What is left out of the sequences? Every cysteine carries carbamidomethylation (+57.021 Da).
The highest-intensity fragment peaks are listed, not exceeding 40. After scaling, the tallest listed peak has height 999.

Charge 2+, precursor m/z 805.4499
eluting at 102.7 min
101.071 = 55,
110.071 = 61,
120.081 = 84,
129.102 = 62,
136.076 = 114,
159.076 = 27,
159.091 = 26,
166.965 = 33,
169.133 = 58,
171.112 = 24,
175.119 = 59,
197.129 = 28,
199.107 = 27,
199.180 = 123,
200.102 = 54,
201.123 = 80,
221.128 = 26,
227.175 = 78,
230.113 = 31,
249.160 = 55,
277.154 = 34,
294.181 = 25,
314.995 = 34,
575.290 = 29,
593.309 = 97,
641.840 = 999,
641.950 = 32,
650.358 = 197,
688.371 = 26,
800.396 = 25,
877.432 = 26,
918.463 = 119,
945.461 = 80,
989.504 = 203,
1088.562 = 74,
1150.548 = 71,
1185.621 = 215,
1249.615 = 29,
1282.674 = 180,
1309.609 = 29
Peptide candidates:
1) LLTPPVATELSQNAR | confident, 99%
Modifications: none; Chemical formula: C70H120N20O23; Precursor error: +1.1 ppm; Order not shown by the fragments: T8-E9, S11-A14
Labelled peaks: 175.119: y1 | 575.290: y5 | 688.371: y6 | 918.463: y8 | 989.504: y9 | 1088.562: y10 | 1185.621: y11 | 593.309: y11^2 | 1282.674: y12 | 641.840: y12^2 | 227.175: b2 | 800.396: y7-NH3 | 199.180: a2 | 169.133: internal PV-CO | 171.112: internal VA | 197.129: internal PV | 199.107: internal TP | 201.123: internal LS | 294.181: internal PPV | 101.071: imm. Q

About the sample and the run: The sample was sourced from Homo sapiens. Conditions of this sample: material: cultured cells; method: SILAC triplex (light, medium, heavy), Q Exactive HCD DDA; mixed cell types: embryonic stem cells, embryonic stem cell-derived MSC, bone marrow-derived MSC; extract: chromatin-bound protein fraction; fraction: 5. Method used for fragmentation: HCD.